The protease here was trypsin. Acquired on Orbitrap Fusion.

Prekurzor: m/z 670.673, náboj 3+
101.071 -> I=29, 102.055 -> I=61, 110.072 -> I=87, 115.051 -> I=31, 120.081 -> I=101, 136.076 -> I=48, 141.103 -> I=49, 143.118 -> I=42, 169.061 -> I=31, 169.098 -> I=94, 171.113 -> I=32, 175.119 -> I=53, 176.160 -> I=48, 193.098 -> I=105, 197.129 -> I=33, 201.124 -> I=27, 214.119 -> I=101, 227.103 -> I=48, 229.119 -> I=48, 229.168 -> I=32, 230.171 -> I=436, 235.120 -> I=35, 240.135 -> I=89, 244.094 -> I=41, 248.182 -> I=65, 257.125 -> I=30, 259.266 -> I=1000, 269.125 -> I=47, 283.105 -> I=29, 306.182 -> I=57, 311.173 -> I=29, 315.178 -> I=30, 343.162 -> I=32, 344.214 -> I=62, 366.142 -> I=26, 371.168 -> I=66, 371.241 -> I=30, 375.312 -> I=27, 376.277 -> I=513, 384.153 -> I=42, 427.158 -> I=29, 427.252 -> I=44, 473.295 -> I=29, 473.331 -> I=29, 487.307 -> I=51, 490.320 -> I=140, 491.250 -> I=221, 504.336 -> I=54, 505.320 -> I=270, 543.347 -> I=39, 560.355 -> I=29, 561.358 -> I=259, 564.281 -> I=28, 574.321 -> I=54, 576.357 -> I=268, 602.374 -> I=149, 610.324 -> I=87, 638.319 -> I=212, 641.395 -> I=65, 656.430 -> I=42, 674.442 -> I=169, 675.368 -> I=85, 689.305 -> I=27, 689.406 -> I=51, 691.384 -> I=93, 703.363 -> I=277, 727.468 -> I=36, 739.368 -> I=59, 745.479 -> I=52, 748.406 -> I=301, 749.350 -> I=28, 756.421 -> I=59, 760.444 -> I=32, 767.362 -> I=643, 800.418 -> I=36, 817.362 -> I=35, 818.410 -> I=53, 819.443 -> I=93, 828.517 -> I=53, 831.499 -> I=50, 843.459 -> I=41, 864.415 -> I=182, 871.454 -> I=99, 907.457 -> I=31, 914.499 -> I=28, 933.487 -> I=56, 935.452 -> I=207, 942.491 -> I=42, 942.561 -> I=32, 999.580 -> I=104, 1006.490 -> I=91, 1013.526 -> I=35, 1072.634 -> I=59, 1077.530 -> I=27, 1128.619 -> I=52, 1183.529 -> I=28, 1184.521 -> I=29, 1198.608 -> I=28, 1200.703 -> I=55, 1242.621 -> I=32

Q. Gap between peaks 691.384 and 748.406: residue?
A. Observed 57.022, residue mass 57.021, matched to glycine (G).

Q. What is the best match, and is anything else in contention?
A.
* [+229.1629]-NM[+15.9949]FEPAAANAGDAEK[+229.1629] 0.99

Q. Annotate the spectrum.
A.
  102.055 Imm-E
  120.081 Imm-F
  214.119 internal-AAA
  230.171 tag ion
  240.135 internal-PAA
  244.094 internal-AGD
  257.125 internal-AAN
  311.173 internal-PAAA
  344.214 b1
  376.277 y1
  427.252 b2-CH4SO
  487.307 y2-H2O
  491.250 b2
  505.320 y2
  574.321 b3-CH4SO
  576.357 y3
  610.324 a3
  638.319 b3
  691.384 y4
  703.363 b4-CH4SO
  739.368 a4
  748.406 y5
  749.350 b4-H2O
  767.362 b4
  800.418 b5-CH4SO
  819.443 y6
  864.415 b5
  871.454 b6-CH4SO
  907.457 a6
  933.487 y7
  935.452 b6
  942.491 b7-CH4SO
  1006.490 b7
  1013.526 b8-CH4SO
  1077.530 b8
  1198.608 b10-CH4SO

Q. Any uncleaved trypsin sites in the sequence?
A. No missed cleavages.

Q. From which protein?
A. Oligopeptide transport system permease protein OppC (oppC, P24139), residues 7 to 21.

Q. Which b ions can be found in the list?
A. b1, b2, b3, b4, b5, b6, b7 and b8.

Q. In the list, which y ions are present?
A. y1, y2, y3, y4, y5, y6 and y7.